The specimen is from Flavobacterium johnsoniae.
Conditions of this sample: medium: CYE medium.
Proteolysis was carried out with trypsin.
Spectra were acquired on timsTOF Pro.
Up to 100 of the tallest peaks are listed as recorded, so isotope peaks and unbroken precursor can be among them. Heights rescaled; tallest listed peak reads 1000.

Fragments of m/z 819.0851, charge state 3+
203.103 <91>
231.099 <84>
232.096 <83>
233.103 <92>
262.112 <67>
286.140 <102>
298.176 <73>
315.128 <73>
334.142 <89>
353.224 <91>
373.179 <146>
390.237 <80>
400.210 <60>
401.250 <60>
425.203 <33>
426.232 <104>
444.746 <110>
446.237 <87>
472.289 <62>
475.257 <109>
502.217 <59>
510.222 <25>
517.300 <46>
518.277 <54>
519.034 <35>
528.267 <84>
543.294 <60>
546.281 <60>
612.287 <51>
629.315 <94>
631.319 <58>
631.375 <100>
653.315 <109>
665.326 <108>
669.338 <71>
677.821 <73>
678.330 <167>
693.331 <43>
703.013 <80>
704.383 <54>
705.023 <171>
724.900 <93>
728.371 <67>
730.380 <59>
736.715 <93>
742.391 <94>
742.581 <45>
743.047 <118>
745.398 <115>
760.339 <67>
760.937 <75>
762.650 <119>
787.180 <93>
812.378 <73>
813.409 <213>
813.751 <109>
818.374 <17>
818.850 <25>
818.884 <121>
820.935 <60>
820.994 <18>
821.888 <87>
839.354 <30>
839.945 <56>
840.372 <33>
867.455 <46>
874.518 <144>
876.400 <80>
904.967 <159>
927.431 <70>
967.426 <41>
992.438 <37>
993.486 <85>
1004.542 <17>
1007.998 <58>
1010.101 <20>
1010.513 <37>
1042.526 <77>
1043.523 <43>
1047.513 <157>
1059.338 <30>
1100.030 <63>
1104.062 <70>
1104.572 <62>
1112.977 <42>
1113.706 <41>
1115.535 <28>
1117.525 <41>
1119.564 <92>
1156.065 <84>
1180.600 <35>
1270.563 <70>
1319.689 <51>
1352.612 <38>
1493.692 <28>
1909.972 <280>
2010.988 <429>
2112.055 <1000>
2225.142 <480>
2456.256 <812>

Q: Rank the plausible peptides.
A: TELTTTMTEKESVMKDLQELK
Posterior probability: 0.99
Other contenders: none

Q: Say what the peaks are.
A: 517.300 y_4, 745.398 y_6, 1004.542 y_8, 1319.689 y_11, 904.967 y_15++, 1909.972 y_16, 2010.988 y_17, 2112.055 y_18, 2225.142 y_19, 742.391 y_19+++, 231.099 b_2, 546.281 b_5, 1352.612 b_12, 728.371 y_6-NH3, 543.294 y_9-H2O++, 1047.513 y_18-H2O++, 1104.062 y_19-H2O++, 528.267 b_5-H2O, 629.315 b_6-H2O, 203.103 a_2, 813.409 precursor-NH3+++, 334.142 TTM internal, 813.751 precursor-NH3+++ iso1, 1104.572 y_19-H2O++ iso1